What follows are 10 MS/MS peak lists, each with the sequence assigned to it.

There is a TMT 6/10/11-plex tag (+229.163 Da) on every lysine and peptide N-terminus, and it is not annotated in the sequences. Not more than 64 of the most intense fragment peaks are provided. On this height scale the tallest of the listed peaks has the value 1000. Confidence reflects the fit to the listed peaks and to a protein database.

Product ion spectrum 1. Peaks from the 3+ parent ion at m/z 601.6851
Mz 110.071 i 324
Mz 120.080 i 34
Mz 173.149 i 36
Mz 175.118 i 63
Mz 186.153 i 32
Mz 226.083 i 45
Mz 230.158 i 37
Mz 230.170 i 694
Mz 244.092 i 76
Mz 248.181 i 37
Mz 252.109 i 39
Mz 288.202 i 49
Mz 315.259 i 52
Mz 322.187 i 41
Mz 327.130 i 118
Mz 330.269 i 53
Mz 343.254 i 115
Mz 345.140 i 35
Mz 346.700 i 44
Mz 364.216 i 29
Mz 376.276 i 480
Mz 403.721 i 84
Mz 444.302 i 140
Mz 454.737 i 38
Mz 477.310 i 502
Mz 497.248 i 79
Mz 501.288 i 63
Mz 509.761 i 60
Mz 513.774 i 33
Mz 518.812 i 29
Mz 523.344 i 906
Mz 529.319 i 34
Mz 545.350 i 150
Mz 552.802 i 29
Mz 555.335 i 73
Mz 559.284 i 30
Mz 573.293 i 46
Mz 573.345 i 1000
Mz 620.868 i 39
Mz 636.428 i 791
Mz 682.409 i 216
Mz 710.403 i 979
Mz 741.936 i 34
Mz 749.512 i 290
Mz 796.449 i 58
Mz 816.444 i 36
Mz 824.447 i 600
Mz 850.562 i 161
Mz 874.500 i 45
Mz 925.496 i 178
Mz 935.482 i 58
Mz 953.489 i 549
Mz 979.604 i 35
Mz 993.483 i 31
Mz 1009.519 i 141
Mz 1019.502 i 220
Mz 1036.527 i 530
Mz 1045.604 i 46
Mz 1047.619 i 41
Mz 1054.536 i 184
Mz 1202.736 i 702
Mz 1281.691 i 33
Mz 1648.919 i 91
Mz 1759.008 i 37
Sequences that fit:
1. LTEHNETILFK [secure]
Peak annotations: b3 (573.345); b4 (710.403); y2 (523.344); y3 (636.428); tag ion (230.170); b5 (824.447); b6 (953.489); b7-H2O (1036.527); y1 (376.276); immonium H (110.071); y4 (749.512); a4 (682.409); b7 (1054.536); a6 (925.496); y5 (850.562); a3 (545.350); b2 (444.302); int NET-H2O (327.130); b1 (343.254); b5-H2O^2 (403.721); int NE (244.092); b3-H2O (555.335); a5 (796.449); b6-H2O (935.482); a1 (315.259); int NE-H2O (226.083); b4-H2O^2 (346.700); int HN (252.109); int NET (345.140); y6 (979.604); immonium F (120.080)

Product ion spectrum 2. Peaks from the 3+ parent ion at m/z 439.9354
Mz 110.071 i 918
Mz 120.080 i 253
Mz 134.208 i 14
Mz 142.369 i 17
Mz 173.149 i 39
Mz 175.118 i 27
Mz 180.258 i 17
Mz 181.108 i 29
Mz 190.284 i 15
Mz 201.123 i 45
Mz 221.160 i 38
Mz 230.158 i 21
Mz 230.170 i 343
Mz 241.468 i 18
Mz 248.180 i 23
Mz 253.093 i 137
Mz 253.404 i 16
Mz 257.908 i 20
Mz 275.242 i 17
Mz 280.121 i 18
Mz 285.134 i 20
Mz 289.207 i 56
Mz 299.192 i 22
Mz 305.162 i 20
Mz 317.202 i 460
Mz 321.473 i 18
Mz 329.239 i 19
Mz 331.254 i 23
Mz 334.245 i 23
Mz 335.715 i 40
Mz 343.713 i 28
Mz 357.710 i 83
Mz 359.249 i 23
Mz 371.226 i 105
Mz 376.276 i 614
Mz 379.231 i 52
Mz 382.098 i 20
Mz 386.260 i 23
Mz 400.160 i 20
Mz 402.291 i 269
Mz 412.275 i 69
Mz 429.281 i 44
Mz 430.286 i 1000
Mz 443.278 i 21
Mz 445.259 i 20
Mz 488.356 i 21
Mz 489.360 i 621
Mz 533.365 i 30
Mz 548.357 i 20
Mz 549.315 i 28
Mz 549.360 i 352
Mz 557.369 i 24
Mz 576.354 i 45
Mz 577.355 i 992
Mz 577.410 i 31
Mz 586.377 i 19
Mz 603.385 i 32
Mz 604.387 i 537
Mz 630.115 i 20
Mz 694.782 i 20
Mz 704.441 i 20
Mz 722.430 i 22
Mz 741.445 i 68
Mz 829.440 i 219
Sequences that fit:
1. SLFHDIK [secure]
Peak annotations: b2 (430.286); b3 (577.355); immonium H (110.071); y2 (489.360); y1 (376.276); y3 (604.387); b1 (317.202); a3 (549.360); tag ion (230.170); a2 (402.291); immonium F (120.080); b5 (829.440); int HD (253.093); y4^2 (371.226); b4^2 (357.710); b2-H2O (412.275); y4 (741.445); a1 (289.207); y1-NH3 (359.249); int FHD (400.160); int FH (285.134); y3-H2O (586.377)

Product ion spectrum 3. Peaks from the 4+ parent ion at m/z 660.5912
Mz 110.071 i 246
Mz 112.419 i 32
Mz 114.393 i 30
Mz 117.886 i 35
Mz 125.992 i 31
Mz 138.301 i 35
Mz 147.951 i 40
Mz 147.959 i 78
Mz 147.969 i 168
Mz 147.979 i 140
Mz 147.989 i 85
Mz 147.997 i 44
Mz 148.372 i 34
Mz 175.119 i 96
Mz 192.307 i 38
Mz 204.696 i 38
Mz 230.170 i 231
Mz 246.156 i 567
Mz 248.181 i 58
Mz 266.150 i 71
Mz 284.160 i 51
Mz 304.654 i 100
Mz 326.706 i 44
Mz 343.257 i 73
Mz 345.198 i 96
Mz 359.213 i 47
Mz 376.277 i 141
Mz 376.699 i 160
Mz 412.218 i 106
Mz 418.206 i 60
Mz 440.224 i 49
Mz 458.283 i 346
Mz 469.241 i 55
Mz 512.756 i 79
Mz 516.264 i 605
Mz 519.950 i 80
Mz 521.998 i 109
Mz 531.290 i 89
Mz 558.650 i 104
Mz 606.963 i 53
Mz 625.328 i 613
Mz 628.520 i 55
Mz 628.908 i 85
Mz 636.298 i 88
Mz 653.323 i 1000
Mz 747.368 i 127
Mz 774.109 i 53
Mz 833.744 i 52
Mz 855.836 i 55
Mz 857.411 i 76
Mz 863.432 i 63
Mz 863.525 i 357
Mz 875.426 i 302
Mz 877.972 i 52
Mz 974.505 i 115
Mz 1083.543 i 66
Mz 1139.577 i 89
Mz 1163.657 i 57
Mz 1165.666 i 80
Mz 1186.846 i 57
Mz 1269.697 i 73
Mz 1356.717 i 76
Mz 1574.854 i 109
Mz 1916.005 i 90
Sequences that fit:
1. NGNHVANSPVSIM[+15.9949]VVQSEIGDAR [probable]
Peak annotations: y2 (246.156); y8 (875.426); immonium H (110.071); tag ion (230.170); y7 (747.368); y9 (974.505); y1 (175.119); y5 (531.290); y22-H2O^2 (1139.577); y8-H2O (857.411); y13-CH4SO (1356.717); y5^2 (266.150); y4 (418.206); int SPV (284.160)

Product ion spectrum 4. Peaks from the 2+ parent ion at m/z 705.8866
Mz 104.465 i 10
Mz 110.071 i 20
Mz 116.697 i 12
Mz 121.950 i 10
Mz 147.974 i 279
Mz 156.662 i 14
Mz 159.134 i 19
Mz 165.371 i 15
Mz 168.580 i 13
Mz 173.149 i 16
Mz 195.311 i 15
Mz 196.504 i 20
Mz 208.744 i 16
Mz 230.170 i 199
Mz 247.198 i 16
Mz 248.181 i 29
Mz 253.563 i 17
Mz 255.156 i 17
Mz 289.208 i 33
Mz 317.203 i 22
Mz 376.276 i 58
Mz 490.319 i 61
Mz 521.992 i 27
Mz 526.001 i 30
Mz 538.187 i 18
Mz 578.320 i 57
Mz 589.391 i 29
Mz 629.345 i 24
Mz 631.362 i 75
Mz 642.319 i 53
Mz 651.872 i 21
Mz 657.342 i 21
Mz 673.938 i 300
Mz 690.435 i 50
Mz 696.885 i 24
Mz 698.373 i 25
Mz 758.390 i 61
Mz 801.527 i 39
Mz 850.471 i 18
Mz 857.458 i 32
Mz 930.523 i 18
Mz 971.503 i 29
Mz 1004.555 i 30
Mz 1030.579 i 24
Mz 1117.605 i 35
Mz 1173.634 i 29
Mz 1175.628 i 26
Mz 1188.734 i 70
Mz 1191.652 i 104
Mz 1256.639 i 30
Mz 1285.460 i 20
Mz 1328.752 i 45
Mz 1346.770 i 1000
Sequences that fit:
1. SM[+15.9949]QETVNK [probable]
Peak annotations: tag ion (230.170); b5-CH4SO (758.390); y2 (490.319); y1 (376.276); y4 (690.435); a1 (289.208); b6-CH4SO (857.458); b7-CH4SO (971.503); y3 (589.391); y7-CH4SO (1030.579); prec-H2O^2 (696.885); b1 (317.203); b4-CH4SO (657.342)

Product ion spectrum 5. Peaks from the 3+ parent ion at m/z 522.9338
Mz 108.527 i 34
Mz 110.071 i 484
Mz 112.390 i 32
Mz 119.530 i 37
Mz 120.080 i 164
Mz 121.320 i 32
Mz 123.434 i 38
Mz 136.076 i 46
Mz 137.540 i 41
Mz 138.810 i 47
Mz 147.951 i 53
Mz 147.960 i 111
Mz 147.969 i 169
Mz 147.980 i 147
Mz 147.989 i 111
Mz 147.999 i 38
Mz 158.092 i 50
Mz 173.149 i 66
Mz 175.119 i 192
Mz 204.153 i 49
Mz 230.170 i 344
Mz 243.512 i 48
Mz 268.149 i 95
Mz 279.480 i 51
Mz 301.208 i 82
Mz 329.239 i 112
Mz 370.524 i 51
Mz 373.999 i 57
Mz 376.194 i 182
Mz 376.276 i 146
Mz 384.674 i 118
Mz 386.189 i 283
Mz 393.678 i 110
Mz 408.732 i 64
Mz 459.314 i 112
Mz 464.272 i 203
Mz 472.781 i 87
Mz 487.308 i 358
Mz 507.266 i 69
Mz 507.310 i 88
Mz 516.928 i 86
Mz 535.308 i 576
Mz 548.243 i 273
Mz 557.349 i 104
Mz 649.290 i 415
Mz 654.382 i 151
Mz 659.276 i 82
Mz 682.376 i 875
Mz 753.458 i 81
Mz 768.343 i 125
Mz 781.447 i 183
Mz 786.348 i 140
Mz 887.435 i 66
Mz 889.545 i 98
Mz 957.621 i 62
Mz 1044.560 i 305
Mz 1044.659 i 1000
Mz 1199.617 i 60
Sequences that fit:
1. AYAFVHTGDNSR [secure]
Peak annotations: b4 (682.376); b3 (535.308); immonium H (110.071); y6 (649.290); tag ion (230.170); y5 (548.243); b2 (464.272); y1 (175.119); b5 (781.447); y3 (376.194); immonium F (120.080); a4 (654.382); y7 (786.348); y7-H2O (768.343); y7-H2O^2 (384.674); y7^2 (393.678); a3 (507.310); prec-H2O^3 (516.928); b1 (301.208); y1-NH3 (158.092); immonium Y (136.076)

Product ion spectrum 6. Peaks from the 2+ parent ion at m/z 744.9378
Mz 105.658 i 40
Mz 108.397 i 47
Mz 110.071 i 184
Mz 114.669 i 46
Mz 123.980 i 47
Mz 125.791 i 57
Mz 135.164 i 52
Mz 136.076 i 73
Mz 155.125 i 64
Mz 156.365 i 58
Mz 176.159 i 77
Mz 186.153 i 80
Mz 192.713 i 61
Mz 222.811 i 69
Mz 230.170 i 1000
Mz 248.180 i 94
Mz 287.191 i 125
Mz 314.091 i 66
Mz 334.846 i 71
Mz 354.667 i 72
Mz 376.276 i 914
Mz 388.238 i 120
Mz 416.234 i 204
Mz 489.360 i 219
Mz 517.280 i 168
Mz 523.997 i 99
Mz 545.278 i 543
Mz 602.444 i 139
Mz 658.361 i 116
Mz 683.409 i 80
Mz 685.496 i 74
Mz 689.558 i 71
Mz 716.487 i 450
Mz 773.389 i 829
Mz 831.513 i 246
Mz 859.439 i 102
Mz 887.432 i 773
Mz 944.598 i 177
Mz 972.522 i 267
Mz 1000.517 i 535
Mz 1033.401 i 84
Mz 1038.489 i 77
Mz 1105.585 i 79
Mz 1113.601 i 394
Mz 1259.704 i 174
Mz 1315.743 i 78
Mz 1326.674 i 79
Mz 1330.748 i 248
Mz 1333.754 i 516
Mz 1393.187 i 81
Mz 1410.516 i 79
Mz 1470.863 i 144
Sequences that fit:
1. GEELDNLIK [secure]
Peak annotations: tag ion (230.170); y1 (376.276); b5 (773.389); b6 (887.432); b3 (545.278); b7 (1000.517); y4 (716.487); b8 (1113.601); a7 (972.522); y5 (831.513); y2 (489.360); b2 (416.234); y6 (944.598); a3 (517.280); y3 (602.444); b1 (287.191); a2 (388.238); b4 (658.361); a6 (859.439)

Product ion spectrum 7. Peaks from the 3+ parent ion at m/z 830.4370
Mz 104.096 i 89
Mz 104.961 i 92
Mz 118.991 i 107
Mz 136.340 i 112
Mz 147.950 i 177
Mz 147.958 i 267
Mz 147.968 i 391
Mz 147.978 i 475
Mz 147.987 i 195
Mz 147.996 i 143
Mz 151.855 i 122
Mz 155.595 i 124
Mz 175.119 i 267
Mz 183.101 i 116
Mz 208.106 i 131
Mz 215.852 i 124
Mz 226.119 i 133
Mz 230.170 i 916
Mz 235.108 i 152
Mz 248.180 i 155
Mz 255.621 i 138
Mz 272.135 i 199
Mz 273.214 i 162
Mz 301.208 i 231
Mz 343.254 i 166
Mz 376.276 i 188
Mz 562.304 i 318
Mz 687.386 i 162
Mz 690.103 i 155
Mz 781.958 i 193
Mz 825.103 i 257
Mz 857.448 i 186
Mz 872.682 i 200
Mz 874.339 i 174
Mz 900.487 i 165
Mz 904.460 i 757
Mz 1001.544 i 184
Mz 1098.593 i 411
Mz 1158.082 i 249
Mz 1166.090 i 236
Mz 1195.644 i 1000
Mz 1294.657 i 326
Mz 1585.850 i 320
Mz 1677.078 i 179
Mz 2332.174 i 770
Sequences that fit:
1. ASSSVQDFSRPPPQLVSTSNR [probable]
Peak annotations: y11 (1195.644); tag ion (230.170); b7 (904.460); y10 (1098.593); b10 (1294.657); y14 (1585.850); b4 (562.304); y1 (175.119); b1 (301.208); y2-NH3 (272.135); b14^2 (857.448); y9 (1001.544); a1 (273.214)

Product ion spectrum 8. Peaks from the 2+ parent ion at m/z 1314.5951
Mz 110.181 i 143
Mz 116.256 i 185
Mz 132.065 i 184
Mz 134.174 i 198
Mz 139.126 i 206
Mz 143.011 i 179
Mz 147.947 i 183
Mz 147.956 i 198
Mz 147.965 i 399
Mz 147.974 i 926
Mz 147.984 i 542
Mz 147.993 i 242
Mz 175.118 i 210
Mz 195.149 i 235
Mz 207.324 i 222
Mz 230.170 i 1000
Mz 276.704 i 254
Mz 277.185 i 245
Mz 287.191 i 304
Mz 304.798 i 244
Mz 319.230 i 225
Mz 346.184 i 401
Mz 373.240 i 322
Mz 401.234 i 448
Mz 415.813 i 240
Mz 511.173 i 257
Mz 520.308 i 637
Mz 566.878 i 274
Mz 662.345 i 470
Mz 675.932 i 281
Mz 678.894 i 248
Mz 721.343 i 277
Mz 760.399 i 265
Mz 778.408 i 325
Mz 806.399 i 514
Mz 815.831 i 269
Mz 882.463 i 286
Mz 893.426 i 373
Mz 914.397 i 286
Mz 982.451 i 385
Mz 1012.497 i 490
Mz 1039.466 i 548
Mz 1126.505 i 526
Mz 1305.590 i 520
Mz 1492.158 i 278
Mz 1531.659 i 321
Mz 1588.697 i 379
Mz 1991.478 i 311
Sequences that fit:
1. GGGFGGGSSFGGGSGFSGGGFGGGGFGGGR [probable]
Peak annotations: tag ion (230.170); y13 (1039.466); y14 (1126.505); prec-H2O^2 (1305.590); b8 (806.399); b6 (662.345); b3 (401.234); y4 (346.184); y12 (982.451); y20 (1588.697); b9 (893.426); a8 (778.408); a3 (373.240); y19 (1531.659); b1 (287.191); y9 (721.343); y1 (175.118)

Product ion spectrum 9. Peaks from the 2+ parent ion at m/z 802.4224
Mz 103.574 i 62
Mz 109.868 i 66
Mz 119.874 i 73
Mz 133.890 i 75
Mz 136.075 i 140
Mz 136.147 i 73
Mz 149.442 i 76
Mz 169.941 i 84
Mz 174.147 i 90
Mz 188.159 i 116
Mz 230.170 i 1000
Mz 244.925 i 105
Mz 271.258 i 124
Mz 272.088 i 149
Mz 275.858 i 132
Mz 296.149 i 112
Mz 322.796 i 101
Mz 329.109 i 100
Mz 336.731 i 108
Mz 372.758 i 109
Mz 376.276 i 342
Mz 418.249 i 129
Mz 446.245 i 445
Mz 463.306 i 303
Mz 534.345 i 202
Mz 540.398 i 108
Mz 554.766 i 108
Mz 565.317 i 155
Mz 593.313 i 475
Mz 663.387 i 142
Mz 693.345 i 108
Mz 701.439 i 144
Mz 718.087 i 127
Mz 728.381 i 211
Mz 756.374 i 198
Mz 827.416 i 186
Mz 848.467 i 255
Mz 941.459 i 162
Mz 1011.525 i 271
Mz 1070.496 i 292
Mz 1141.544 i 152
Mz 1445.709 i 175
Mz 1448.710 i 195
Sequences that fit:
1. SEFYANEASK [secure]
Peak annotations: tag ion (230.170); b3 (593.313); b2 (446.245); y1 (376.276); y2 (463.306); b7 (1070.496); y7 (1011.525); y6 (848.467); a4 (728.381); y3 (534.345); b4 (756.374); b5 (827.416); b6 (941.459); a3 (565.317); b8 (1141.544); y4 (663.387); immonium Y (136.075); a2 (418.249)

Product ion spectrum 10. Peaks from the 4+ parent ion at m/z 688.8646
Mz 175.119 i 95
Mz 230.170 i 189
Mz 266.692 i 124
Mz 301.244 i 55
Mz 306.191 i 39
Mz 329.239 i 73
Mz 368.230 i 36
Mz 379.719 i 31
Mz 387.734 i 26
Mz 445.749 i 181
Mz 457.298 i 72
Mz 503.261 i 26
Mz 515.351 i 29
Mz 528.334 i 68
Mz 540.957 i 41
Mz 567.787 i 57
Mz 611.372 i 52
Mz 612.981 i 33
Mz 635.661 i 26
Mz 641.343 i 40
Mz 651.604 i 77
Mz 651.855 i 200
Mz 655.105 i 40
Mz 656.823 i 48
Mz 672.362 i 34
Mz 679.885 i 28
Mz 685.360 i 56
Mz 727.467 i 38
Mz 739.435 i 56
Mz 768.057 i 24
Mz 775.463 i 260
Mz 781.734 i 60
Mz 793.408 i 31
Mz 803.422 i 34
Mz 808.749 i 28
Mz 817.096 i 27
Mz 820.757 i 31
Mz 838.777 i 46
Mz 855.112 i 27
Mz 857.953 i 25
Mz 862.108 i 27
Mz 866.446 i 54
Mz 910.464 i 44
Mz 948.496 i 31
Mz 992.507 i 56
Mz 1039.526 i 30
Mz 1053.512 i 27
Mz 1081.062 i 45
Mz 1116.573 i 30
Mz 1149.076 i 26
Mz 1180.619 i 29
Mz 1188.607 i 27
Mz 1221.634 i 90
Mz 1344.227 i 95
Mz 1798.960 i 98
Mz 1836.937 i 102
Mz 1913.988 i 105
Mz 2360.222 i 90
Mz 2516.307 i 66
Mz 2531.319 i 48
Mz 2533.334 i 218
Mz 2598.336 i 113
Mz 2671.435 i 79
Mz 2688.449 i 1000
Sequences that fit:
1. VQAM[+15.9949]QISEKEEDDNEKR [secure]
Peak annotations: y4 (775.463); tag ion (230.170); y5^2 (445.749); y2^2 (266.692); b13-CH4SO (1913.988); y11 (1836.937); b12-CH4SO (1798.960); y1 (175.119); y16-CH4SO (2360.222); b1 (329.239); b2 (457.298); b3 (528.334); y7^2 (567.787); b5-CH4SO (739.435); a1 (301.244); y10-H2O^2 (866.446); b4-CH4SO (611.372); y11-NH3^2 (910.464); y9^3 (540.957); b5 (803.422); y11^3 (612.981); y4-NH3^2 (379.719); y2-NH3 (515.351); y16^3 (808.749); y6^2 (503.261)

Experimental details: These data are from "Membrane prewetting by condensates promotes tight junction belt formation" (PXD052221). The sample originates from Canis lupus familiaris. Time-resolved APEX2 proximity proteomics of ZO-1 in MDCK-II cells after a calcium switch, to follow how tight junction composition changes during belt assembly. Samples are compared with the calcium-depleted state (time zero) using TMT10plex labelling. The peptides come from proteins digested with trypsin. Instrument = Orbitrap Fusion Lumos.